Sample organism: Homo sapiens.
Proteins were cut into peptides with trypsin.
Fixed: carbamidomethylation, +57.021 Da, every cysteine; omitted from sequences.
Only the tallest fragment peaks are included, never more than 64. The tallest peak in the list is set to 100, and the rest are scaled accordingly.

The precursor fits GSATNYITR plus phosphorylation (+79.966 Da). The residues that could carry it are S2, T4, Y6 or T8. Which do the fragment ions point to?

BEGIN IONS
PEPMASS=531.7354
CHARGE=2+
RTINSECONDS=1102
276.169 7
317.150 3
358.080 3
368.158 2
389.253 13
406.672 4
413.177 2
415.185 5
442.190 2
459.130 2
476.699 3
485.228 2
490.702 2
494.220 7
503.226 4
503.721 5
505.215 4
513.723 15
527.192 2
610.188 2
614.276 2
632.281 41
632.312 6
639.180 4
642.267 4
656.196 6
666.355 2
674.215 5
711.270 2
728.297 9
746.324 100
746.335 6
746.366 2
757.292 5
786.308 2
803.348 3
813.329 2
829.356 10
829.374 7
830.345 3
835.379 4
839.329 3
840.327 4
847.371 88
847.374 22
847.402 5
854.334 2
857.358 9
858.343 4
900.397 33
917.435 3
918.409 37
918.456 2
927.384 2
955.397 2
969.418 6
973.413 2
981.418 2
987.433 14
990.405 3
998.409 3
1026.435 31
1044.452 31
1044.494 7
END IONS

It is on Y6, making the peptide GSATNY[Phospho]ITR. b_4 at 317.150, y_4 at 632.281 and y_5 at 746.324 will fit Y6 but will not fit T4. Fits Y6, not T8: y_2 at 276.169, y_3 at 389.253 and b_6 at 674.215. Localization to Y6 is in line with y_4 at 632.281, y_5 at 746.324 and y_6 at 847.371; localization to S2 is not.

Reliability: near certain
Fragment matches:
ion	m/z
y_2	276.17
y_3	389.25
y_4	632.28
y_5	746.32
y_6	847.37
y_7	918.41
y_8^2+	503.23
b_4	317.15
b_6	674.22
y_4-H2O	614.28
y_6-H2O	829.36
y_6-NH3	830.35
y_6-H2O^2+	415.19
y_7-H2O	900.40
y_8-H2O	987.43
y_8-H2O^2+	494.22
b_5-H2O	413.18
b_6-H2O	656.20
int. NY[Phospho]	358.08
int. TNY[Phospho]	459.13